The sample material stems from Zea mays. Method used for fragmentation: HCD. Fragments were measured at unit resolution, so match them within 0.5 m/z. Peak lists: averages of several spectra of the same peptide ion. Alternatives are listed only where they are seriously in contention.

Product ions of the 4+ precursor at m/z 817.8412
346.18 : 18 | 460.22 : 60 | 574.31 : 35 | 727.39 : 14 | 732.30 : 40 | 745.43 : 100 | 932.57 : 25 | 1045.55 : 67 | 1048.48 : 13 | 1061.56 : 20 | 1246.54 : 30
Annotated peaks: 346.18 y3 | 460.22 y4 | 727.39 y7-H2O | 732.30 b6 | 745.43 y7 | 932.57 b18-H2O^2+ | 1045.55 y10 | 1061.56 b9 | 1246.54 b11
Sequences that fit:
1. LHDDHNDVDNASEGGSM[+15.9949]ANDLNDAGDINNGR, possible, 60%
2. anything else, possible, 40%